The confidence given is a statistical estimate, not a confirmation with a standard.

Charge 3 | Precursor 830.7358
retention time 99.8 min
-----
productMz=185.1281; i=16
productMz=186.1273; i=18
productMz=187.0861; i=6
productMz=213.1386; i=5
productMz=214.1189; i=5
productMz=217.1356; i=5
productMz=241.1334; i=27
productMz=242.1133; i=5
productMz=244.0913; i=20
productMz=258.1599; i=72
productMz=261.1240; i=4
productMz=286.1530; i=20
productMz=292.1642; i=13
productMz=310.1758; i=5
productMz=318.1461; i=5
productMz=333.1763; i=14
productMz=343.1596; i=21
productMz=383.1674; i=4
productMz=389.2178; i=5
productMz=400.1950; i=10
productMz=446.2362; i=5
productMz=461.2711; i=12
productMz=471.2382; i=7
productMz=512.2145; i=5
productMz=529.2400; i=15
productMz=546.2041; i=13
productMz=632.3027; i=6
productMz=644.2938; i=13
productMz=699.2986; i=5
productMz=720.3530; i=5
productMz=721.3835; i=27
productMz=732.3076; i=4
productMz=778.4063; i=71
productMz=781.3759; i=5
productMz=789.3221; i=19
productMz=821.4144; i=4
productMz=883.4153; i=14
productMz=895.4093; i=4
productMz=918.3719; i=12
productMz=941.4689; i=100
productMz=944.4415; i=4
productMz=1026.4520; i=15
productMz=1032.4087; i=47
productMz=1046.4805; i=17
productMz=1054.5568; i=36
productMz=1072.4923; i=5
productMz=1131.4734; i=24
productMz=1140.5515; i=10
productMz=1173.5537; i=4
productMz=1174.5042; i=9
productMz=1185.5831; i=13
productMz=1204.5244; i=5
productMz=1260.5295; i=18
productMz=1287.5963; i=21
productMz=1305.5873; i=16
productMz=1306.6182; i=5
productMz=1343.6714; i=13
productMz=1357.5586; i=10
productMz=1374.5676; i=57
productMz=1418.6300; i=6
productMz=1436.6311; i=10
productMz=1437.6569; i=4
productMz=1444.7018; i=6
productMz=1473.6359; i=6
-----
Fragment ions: 333.1763: y3 | 461.2711: y4 | 721.3835: y6 | 778.4063: y7 | 941.4689: y8 | 471.2382: y8(2+) | 1054.5568: y9 | 1185.5831: y10 | 1343.6714: y12 | 1444.7018: y13 | 185.1281: b2 | 720.3530: b6 | 883.4153: b7 | 1046.4805: b8 | 1305.5873: b11 | 1436.6311: b12 | 1287.5963: b11-H2O | 644.2938: b11-H2O(2+) | 1418.6300: b12-H2O | 261.1240: int(PY) | 292.1642: int(YK) | 318.1461: int(YGP) | 389.2178: int(PYK) | 446.2362: int(GPYK)
Match: IAYKEDYYTGTMIYGPYKGEK
Assignment confidence: 0.99
Modified residues: none
Chemical formula: C116H168N24O35S
Calculated mass: 2489.1825 Da
Share of listed intensity explained: 45%
Backbone bonds with an ion: 12 of 20
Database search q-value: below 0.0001
Organism: Saccharomyces cerevisiae
Observed mass: 2489.186 Da
Order taken from the database: I1-A2, Y3-D6, G10-T11, P16-Y17, G19-K21

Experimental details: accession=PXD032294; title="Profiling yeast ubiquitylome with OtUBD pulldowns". organism=Saccharomyces cerevisiae. Experimental condition: material: whole cell lysate, affinity pulldown eluate; medium: YPD; time: mid-exponential phase. Enzyme used for proteolysis: trypsin. The data come from Q Exactive.